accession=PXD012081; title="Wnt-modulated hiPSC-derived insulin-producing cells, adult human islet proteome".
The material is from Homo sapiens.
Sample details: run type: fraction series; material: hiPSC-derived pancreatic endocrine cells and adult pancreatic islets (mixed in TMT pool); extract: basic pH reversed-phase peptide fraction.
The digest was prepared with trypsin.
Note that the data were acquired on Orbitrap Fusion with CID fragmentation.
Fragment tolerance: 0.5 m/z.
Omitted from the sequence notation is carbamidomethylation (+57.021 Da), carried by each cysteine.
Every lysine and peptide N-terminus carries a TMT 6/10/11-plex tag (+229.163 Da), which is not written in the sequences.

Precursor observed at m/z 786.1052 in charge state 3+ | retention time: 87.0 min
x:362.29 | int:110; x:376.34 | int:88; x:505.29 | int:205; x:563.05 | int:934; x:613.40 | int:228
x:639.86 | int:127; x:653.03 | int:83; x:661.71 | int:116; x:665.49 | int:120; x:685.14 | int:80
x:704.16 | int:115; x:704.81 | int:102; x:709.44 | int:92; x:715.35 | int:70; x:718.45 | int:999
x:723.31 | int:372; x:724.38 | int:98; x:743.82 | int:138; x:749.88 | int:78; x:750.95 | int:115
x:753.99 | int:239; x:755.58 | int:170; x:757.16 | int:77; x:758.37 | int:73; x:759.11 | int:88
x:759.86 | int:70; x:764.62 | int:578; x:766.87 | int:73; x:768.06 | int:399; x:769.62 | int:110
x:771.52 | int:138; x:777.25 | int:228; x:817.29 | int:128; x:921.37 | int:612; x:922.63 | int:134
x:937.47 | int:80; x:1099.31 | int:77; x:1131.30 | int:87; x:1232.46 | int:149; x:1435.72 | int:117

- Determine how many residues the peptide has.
  Its length is 15 residues.

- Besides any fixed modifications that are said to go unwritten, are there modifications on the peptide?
  None.

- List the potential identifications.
  GKYSDDTPLPTPSYK
P(correct): 99%

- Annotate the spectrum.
  362.29 y4++
376.34 y1
505.29 b5++
563.05 b6++
613.40 b7++
653.03 b8-H2O++
661.71 b8++
665.49 y10-H2O++
709.44 b9-H2O++
718.45 b9++
723.31 y4
724.38 y4 isotope
817.29 b11++
921.37 y6
1232.46 y9
1435.72 b9

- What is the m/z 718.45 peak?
  The peak at m/z 718.45 is b9++: the first 9 residues (GKYSDDTPL), charge 2+.

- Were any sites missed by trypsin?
  No cut occurred after K2, so the count is 1.

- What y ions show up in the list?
  y1, y4, y6 and y9.

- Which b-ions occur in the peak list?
  b5, b6, b7, b8, b9 and b11.